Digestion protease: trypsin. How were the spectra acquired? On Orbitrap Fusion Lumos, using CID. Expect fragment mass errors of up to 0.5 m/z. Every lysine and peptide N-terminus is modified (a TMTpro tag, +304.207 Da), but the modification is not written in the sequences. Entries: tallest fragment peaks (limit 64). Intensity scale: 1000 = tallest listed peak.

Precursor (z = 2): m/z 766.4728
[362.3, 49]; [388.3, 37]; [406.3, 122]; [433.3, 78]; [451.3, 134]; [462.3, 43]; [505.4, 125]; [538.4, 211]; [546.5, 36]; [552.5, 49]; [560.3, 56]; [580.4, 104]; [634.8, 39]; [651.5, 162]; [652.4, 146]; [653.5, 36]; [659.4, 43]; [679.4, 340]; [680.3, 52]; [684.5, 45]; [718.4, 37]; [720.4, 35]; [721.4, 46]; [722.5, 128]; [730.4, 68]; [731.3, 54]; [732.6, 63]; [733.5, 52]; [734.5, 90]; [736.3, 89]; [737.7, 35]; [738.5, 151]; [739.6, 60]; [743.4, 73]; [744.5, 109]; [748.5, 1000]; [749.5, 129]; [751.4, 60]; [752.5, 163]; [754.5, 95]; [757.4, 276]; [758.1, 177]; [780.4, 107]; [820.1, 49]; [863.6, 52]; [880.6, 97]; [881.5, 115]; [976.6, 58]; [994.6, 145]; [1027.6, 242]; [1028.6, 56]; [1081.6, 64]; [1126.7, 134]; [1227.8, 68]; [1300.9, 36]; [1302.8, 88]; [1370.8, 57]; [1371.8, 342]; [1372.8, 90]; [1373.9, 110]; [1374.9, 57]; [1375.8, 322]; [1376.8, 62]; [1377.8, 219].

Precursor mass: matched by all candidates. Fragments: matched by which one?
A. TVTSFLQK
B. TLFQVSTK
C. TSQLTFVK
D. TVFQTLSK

D (TVFQTLSK). In terms of matched b and y ions, the counts are 6 for A, 7 for B, 5 for C and 14 for D.

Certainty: 99%
Ion assignments: 451.3 = y1, 538.4 = y2, 651.5 = y3, 752.5 = y4, 880.6 = y5, 1027.6 = y6, 1126.7 = y7, 406.3 = b1, 505.4 = b2, 652.4 = b3, 780.4 = b4, 881.5 = b5, 994.6 = b6, 1081.6 = b7, 433.3 = y1-H2O, 734.5 = y4-H2O, 976.6 = b6-H2O, 757.4 = precursor-H2O^2+, 653.5 = b3 13C, 1028.6 = y6 13C